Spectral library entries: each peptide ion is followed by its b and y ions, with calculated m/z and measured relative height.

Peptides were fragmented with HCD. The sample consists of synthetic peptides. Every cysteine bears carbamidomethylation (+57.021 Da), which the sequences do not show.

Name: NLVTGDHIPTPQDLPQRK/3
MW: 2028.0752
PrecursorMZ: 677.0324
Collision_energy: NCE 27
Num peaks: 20
147.113 12 y1
228.134 58 b2
321.208 3 y5^2
327.203 29 b3
428.250 4 b4
491.277 35 y8^2
528.325 22 y4
590.328 16 y10^2
641.409 13 y5
694.844 5 b13^2
715.399 11 y12^2
737.358 4 b7
756.436 10 y6
801.423 22 y14^2
850.442 22 b8
851.947 98 y15^2
901.481 100 y16^2
981.548 16 y8
1048.542 15 b10
1179.648 33 y10

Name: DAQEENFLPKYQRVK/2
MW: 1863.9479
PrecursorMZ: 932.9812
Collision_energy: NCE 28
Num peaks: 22
147.113 2 y1
187.071 5 b2
315.130 7 b3
402.282 6 y3
444.173 10 b4
530.341 10 y4
573.215 7 b5
646.877 13 y10^2
687.258 9 b6
693.404 13 y5
711.399 12 y11^2
775.920 10 y12^2
810.394 10 b13^2
834.326 22 b7
839.949 14 y13^2
859.928 15 b14^2
875.468 28 y14^2
918.552 100 y7
947.411 12 b8
1031.636 23 y8
1178.704 7 y9
1292.747 9 y10

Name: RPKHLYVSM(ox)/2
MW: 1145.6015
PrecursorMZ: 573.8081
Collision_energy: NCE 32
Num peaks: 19
166.053 67 y1
253.085 100 y2
254.161 13 b2
316.703 8 b5^2
352.154 11 y3
382.256 10 b3
398.235 36 b6^2
447.769 41 b7^2
491.285 18 b8^2
515.217 4 y4
519.315 16 b4
628.301 3 y5
632.399 27 b5
765.360 4 y6
795.462 40 b6
893.455 3 y7
894.531 53 b7
981.563 7 b8
990.508 3 y8

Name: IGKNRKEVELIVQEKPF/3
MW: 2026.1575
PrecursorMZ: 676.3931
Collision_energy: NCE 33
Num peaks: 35
166.086 2 y1
171.113 2 b2
263.139 100 y2
299.208 1 b3
349.227 1 b6^2
374.205 2 y6^2
391.234 10 y3
413.251 1 b4
413.748 5 b7^2
463.283 9 b8^2
520.277 4 y4
527.804 31 b9^2
569.352 2 b5
584.346 56 b10^2
640.888 39 b11^2
648.335 8 y5
690.422 15 b12^2
697.447 2 b6
747.404 14 y6
754.451 9 b13^2
818.973 9 b14^2
826.489 7 b7
860.488 4 y7
864.986 1 y14^2
883.020 7 b15^2
925.558 4 b8
957.544 3 y16^2
973.572 2 y8
1054.600 11 b9
1102.614 1 y9
1167.684 9 b10
1280.769 7 b11
1379.837 5 b12
1507.896 2 b13
1636.938 1 b14

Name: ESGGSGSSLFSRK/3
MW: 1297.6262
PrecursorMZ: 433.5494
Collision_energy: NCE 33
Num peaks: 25
147.113 6 y1
195.627 1 y3^2
217.082 3 b2
269.161 12 y4^2
274.103 1 b3
303.214 5 y2
325.703 8 y5^2
331.125 1 b4
369.219 15 y6^2
390.246 42 y3
412.735 20 y7^2
418.157 1 b5
441.246 45 y8^2
475.178 1 b6
484.762 40 y9^2
513.272 29 y10^2
537.314 100 y4
541.783 41 y11^2
585.299 6 y12^2
650.398 31 y5
737.430 33 y6
824.462 13 y7
881.484 13 y8
968.516 2 y9
1025.537 1 y10

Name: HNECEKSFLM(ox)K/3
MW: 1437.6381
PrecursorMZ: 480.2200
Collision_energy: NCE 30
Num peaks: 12
147.113 100 y1
252.109 39 b2
294.148 27 y2
407.232 16 y3
516.714 20 b8^2
541.182 24 b4
554.301 17 y4
573.256 36 b9^2
594.275 23 y9^2
641.333 61 y5
651.297 31 y10^2
670.225 42 b5

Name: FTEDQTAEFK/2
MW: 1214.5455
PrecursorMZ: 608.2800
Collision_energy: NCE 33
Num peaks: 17
147.113 33 y1
249.123 59 b2
294.181 68 y2
378.166 2 b3
419.701 1 y7^2
423.224 28 y3
493.193 6 b4
494.261 38 y4
534.746 3 y9^2
595.309 44 y5
621.251 1 b5
723.367 26 y6
793.336 1 b7
838.394 69 y7
922.379 2 b8
967.437 100 y8
1068.484 49 y9

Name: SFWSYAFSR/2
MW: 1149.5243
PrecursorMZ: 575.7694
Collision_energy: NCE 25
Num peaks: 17
175.119 3 y1
235.108 36 b2
262.151 7 y2
322.164 1 y5^2
409.219 15 y3
421.187 13 b3
458.719 38 y7^2
480.257 32 y4
508.219 8 b4
532.253 3 y8^2
643.320 43 y5
671.282 1 b5
730.352 94 y6
742.320 1 b6
889.388 1 b7
916.431 100 y7
1063.500 1 y8

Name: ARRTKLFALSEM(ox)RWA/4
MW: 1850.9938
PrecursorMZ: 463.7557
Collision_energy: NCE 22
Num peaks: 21
276.134 3 y2
290.139 5 y4^2
315.531 3 b8^3
353.226 28 b9^3
354.660 8 y5^2
382.237 16 b10^3
398.176 33 y6^2
425.251 20 b11^3
432.235 17 y3
472.793 58 b8^2
474.262 5 b12^3
485.294 2 b4
526.296 17 b13^3
529.335 100 b9^2
572.851 31 b10^2
579.271 52 y4
588.323 26 b14^3
594.326 3 y14^3
637.372 14 b11^2
708.313 28 y5
795.345 33 y6

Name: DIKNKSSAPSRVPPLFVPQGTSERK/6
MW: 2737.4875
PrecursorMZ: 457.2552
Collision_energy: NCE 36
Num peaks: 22
147.113 100 y1
152.111 2 y2^2
229.118 12 b2
260.148 3 y4^2
301.495 16 y8^3
303.214 4 y2
357.213 6 b3
395.551 7 b11^3
403.212 6 y7^2
421.235 3 y11^3
428.574 20 b12^3
451.738 53 y8^2
460.925 32 b13^3
493.276 13 b14^3
501.272 6 y9^2
519.289 7 y4
530.970 3 b15^3
620.336 6 y5
642.357 9 b12^2
677.358 21 y6
795.952 16 b15^2
805.416 7 y7

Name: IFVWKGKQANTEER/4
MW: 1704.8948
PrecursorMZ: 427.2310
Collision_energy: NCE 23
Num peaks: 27
175.119 1 y1
261.160 8 b2
267.630 2 y4^2
304.162 7 y2
337.705 1 b5^2
360.228 1 b3
387.539 1 y10^3
391.557 1 b10^3
424.199 1 y7^2
425.240 1 b11^3
433.204 6 y3
449.565 10 y11^3
482.588 44 y12^3
488.246 1 y8^2
511.268 2 b13^3
516.757 9 y9^2
529.811 1 b9^2
531.611 100 y13^3
534.252 5 y4
580.805 12 y10^2
586.832 1 b10^2
648.295 2 y5
673.844 16 y11^2
719.332 1 y6
723.378 1 y12^2
847.390 1 y7
1032.507 1 y9

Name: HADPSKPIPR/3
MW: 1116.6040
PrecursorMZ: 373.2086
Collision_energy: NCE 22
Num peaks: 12
209.103 8 b2
241.658 38 y4^2
272.172 14 y2
305.705 5 y5^2
318.659 4 b6^2
324.130 71 b3
397.748 100 y7^2
455.261 3 y8^2
482.309 88 y4
490.780 7 y9^2
508.215 32 b5
636.310 8 b6

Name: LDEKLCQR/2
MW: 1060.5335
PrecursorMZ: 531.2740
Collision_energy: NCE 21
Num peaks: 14
175.119 2 y1
229.118 6 b2
303.178 2 y2
352.697 5 y5^2
358.161 5 b3
417.219 100 y6^2
463.208 11 y3
474.732 12 y7^2
486.256 3 b4
576.292 19 y4
599.340 5 b5
704.387 6 y5
833.430 4 y6
887.429 2 b7

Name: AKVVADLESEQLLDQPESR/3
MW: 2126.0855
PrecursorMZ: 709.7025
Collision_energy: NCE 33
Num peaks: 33
175.119 8 y1
200.139 10 b2
244.627 8 y4^2
262.151 26 y2
299.208 7 b3
391.194 4 y3
398.276 12 b4
413.737 2 b8^2
422.712 2 y7^2
457.253 2 b9^2
469.313 9 b5
488.246 79 y4
521.774 3 b10^2
543.283 1 y9^2
584.340 13 b6
585.804 5 b11^2
616.305 80 y5
642.346 4 b12^2
651.320 1 y11^2
697.424 12 b7
731.332 100 y6
826.467 17 b8
844.416 80 y7
913.499 10 b9
957.500 32 y8
1042.542 13 b10
1085.559 10 y9
1170.600 25 b11
1214.601 1 y10
1283.684 9 b12
1301.633 3 y11
1396.768 1 b13
1511.795 1 b14